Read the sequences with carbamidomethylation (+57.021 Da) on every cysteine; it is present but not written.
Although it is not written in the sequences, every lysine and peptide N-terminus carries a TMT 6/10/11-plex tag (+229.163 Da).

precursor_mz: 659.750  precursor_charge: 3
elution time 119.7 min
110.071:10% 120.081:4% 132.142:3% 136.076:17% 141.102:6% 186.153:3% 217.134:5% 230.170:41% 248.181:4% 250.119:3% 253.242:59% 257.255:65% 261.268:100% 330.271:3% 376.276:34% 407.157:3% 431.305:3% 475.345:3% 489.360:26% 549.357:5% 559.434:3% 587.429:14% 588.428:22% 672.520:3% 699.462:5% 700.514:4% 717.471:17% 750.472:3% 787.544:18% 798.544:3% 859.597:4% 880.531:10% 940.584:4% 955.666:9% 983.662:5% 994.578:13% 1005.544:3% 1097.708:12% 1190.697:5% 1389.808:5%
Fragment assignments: y1 (376.276), y2 (489.360), y3 (588.428), y4 (717.471), y5 (880.531), y6 (994.578), y8 (1190.697), b1 (587.429), b2 (700.514), b3 (787.544), b5 (983.662), b6 (1097.708), b6²⁺ (549.357), b8 (1389.808), y4-H2O (699.462), a1 (559.434), a2 (672.520), a5 (955.666), internal NYE (407.157), Y immonium (136.076), cleaved tag (230.170)
Ranking:
- KISPVNYEVLK: 99%
Molecular formula: C84[13C]12H160N17[15N]3O23
Matched intensity: 48%
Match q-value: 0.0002
From protein: Rho-GAP domain-containing protein (MGAL_10B064545, A0A8B6GBP3)
Protein positions: 113-123
Organism: Mytilus galloprovincialis
Order not shown by the fragments: P4-V5

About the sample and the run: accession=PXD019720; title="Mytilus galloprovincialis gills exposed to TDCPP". The sample is from Mytilus galloprovincialis. The sample: run type: fraction series; material: gills; mixed conditions: control, solvent control (acetone) and TDCPP 10 µg/L at 7 and 28 days; extract: high pH reversed-phase peptide fraction; fraction: fraction 7. Digestion was done with trypsin. Analysis was carried out on LTQ Orbitrap Elite.